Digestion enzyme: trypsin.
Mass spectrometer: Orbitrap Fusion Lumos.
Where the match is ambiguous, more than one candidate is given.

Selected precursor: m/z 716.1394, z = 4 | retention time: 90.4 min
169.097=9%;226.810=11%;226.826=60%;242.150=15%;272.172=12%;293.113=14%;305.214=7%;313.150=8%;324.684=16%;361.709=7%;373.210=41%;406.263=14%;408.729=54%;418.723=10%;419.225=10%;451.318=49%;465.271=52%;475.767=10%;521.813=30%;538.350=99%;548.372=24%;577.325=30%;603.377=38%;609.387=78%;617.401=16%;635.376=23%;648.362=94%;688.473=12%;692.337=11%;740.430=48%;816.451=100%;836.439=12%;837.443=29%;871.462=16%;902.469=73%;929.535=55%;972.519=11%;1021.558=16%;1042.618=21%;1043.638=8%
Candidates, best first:
* (+304.21)-TGNAPAILQVYEVGTATMMASK(+304.21) [about even]
* (+304.21)-TGNAPALLQVYEVGTATMMASK(+304.21) [less likely]
I/L variants: identical fragment masses.
Precursor neutral mass: 2860.528 Da
Fragment ions (top candidate): 169.097 [internal-AP] | 242.150 [internal-LQ] | 293.113 [internal-YE] | 305.214 [cleaved tag] | 361.709 [y4-H2O++] | 406.263 [b1] | 451.318 [y1] | 538.350 [y2] | 577.325 [b3] | 609.387 [y3] | 648.362 [b4] | 740.430 [y4] | 816.451 [b6] | 871.462 [y5] | 929.535 [b7] | 972.519 [y6] | 1042.618 [b8]
Likely co-fragmented peptide: (+304.21)-FGNVDLALIPIGAYEPR [z=3] - 272.172 [y2] | 692.337 [y6] | 837.443 [b5] | 902.469 [y8] | 1021.558 [b7]